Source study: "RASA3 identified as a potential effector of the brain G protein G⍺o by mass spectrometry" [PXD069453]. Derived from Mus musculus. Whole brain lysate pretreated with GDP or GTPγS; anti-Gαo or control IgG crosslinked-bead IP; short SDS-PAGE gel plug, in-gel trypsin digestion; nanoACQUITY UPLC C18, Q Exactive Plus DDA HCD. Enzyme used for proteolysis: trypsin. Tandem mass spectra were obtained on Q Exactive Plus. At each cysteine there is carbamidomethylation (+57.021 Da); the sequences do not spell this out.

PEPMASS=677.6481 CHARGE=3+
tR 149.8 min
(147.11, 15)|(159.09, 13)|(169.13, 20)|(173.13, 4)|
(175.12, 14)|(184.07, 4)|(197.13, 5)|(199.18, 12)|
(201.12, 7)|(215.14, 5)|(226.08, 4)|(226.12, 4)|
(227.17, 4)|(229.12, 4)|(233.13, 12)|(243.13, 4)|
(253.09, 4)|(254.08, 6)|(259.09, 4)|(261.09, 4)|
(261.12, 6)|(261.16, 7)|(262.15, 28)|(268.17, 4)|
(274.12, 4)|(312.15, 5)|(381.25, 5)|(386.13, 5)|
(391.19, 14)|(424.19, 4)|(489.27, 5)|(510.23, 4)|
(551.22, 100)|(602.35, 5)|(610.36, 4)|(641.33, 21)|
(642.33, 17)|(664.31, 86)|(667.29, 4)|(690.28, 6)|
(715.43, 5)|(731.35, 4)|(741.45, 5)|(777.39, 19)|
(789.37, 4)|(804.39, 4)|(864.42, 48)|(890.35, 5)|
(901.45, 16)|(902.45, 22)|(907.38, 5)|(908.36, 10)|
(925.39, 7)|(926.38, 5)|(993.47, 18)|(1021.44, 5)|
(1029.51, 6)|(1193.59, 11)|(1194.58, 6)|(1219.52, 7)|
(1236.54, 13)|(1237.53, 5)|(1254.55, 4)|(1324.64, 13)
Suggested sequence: (+42.01)-NNDALHMSLESLICESR (0.85)
Modified residues: acetylation on the N-terminus | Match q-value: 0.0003 | Protein: Unconventional myosin-VI (Myo6, Q64331) | Species: Mus musculus
Ions assigned:
  173.13 internal SL-CO
  175.12 y1+
  199.18 internal LI-CO
  201.12 internal SL
  215.14 internal LE-CO
  227.17 internal LI
  243.13 internal LE
  253.09 b2-H2O+
  254.08 b2-NH3+
  262.15 y2+
  274.12 internal IC
  386.13 b3+
  391.19 y3+
  551.22 y4+
  664.31 y5+
  690.28 b6-NH3+
  731.35 y12++
  777.39 y6+
  864.42 y7+
  907.38 b8-H2O+
  908.36 b8-NH3+
  925.39 b8+
  993.47 y8+
  1021.44 b9-NH3+
  1193.59 y10+
  1236.54 b11-H2O+
  1237.53 b11-NH3+
  1254.55 b11+
  1324.64 y11+